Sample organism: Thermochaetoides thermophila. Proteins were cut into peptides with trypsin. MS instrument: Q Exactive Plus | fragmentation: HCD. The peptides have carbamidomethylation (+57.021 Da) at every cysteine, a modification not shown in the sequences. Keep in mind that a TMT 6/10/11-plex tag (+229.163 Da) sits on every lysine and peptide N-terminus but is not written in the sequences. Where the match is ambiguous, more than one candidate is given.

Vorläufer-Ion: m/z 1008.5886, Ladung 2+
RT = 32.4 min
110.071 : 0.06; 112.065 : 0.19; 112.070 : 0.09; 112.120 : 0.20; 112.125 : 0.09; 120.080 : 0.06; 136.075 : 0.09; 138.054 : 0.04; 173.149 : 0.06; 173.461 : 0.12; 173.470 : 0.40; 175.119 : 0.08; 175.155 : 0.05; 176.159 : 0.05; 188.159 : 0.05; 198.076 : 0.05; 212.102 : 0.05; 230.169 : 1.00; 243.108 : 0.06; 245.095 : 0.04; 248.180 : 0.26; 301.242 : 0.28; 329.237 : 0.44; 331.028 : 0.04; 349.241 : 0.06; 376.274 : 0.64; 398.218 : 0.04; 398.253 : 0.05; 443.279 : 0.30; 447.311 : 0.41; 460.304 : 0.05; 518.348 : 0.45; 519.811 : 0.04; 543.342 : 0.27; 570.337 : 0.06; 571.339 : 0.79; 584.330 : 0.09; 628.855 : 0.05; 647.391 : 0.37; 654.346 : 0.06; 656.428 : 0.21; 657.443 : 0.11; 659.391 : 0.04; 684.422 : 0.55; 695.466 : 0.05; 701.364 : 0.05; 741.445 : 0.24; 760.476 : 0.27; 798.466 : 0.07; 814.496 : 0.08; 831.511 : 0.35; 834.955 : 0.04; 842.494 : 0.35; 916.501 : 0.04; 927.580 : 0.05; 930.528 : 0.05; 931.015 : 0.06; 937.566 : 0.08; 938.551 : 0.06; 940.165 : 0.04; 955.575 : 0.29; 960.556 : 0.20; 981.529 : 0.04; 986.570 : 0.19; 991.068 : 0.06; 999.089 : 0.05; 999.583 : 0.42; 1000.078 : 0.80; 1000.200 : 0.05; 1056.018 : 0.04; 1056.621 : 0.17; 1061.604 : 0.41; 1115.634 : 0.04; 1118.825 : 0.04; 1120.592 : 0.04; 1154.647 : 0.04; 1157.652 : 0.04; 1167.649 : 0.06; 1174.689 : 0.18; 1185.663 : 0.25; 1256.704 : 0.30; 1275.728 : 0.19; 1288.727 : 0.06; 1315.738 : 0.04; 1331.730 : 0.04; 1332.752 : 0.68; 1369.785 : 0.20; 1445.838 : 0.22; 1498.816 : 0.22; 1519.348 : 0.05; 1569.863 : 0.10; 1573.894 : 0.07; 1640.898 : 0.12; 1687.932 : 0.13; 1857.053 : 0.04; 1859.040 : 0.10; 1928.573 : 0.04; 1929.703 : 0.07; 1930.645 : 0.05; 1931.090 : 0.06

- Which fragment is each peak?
  y1 +K 376.27, y2 +A 447.31, y3 +A 518.35, y4 +Q[Deamidated] 647.39, y5 +I 760.48, y6 +A 831.51, y7 +E 960.56, y8 +T 1061.60, y9 +L 1174.69, y10 +T 1275.73, y11 +G 1332.75, y12 +I 1445.84, y13 +Q 1573.89, y14 +N 1687.93, b1 +V 329.24, b2 +N 443.28, b3 +Q 571.34, b4 +I 684.42, b5 +G 741.45, b6 +T 842.49, b7 +L 955.58, b8 +T 1056.62, b9 +E 1185.66, b10 +A 1256.70, b11 +I 1369.79, b12 +Q[Deamidated] 1498.82, b13 +A 1569.86, b14 +A 1640.90, y9-NH3 1157.65, b7-H2O 937.57, b7-NH3 938.55, b9-H2O 1167.65, a1 301.24, a3 543.34, a4 656.43, a6 814.50, a7 927.58, precursor-H2O^2+ 999.58, precursor-NH3^2+ 1000.08, int NQ 243.11, tag ion 230.17

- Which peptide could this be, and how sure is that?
  1. VNQIGTLTEAIQ[Deamidated]AAK (99%)

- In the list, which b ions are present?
  b1, b2, b3, b4, b5, b6, b7, b8, b9, b10, b11, b12, b13 and b14.

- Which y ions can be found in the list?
  y1, y2, y3, y4, y5, y6, y7, y8, y9, y10, y11, y12, y13 and y14.

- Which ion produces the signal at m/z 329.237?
  The ion observed at m/z 329.237 is b1. It represents the first residue (V), charge 1+.